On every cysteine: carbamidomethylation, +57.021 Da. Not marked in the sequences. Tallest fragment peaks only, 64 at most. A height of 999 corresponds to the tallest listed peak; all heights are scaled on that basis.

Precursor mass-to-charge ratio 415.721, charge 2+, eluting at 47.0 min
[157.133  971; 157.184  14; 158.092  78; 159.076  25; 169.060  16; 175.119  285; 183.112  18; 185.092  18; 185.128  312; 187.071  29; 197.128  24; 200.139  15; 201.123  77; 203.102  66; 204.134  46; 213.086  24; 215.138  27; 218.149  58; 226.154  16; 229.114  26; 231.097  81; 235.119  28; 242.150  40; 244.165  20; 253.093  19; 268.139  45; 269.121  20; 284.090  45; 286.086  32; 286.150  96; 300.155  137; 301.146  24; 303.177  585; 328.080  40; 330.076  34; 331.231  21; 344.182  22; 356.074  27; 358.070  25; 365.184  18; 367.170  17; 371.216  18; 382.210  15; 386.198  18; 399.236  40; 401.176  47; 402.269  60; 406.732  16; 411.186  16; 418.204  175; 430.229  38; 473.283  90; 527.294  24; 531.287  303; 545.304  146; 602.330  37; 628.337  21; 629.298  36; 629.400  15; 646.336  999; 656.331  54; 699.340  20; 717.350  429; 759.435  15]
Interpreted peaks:
175.119  y1
303.177  y3
418.204  y4
531.287  y5
717.350  y7
185.128  b2
300.155  b3
158.092  y1-NH3
286.150  y3-NH3
401.176  y4-NH3
699.340  y7-H2O
157.133  a2
159.076  internal AD-CO
187.071  internal AD
Putative peptide: LADLDGAR
Probability: 98%
Modifications: none
Share of listed intensity explained: 57%
Backbone bonds with an ion: 6 of 7
Precursor neutral mass: 829.427 Da

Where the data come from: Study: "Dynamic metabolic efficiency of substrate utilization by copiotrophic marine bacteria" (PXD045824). Species listed for the study: Alteromonas macleodii and Ruegeria pomeroyi DSS-3. The sample: strain: DSS-3; material: cells; medium: acetate. Enzyme used for proteolysis: trypsin. Measurements were performed with Orbitrap Fusion as the instrument.